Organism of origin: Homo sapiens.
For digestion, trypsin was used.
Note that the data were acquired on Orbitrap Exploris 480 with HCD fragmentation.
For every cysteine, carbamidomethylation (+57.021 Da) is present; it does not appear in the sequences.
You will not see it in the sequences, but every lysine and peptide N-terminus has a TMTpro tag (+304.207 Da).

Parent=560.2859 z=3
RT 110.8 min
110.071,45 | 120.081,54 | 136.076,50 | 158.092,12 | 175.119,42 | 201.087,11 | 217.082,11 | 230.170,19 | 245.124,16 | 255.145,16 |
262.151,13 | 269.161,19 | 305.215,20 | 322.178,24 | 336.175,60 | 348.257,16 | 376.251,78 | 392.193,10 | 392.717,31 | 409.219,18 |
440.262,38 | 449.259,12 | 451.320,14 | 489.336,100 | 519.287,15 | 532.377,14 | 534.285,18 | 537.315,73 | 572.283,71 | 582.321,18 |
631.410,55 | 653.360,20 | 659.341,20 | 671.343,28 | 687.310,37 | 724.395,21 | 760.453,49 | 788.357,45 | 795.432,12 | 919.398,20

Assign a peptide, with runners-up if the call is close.
ALAAEMTDYFSR (very high)

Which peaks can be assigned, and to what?
m/z 120.081: immonium F
m/z 136.076: immonium Y
m/z 158.092: y1-NH3
m/z 175.119: y1
m/z 201.087: internal AE
m/z 217.082: internal TD
m/z 245.124: y2-NH3
m/z 262.151: y2
m/z 305.215: intact tag
m/z 348.257: a1
m/z 376.251: b1
m/z 392.193: y3-NH3
m/z 409.219: y3
m/z 489.336: b2
m/z 532.377: a3
m/z 572.283: y4
m/z 631.410: b4
m/z 687.310: y5
m/z 760.453: b5
m/z 788.357: y6
m/z 919.398: y7

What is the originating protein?
Activating signal cointegrator 1 complex subunit 3 (ASCC3, Q8N3C0), residues 541 to 552.

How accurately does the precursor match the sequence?
Calculated m/z 560.2858 implies an error of +0.1 ppm.

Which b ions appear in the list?
b1, b2, b4 and b5.

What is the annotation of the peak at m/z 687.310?
The peak at m/z 687.310 belongs to y5, i.e. the last 5 residues (DYFSR), charge 1+.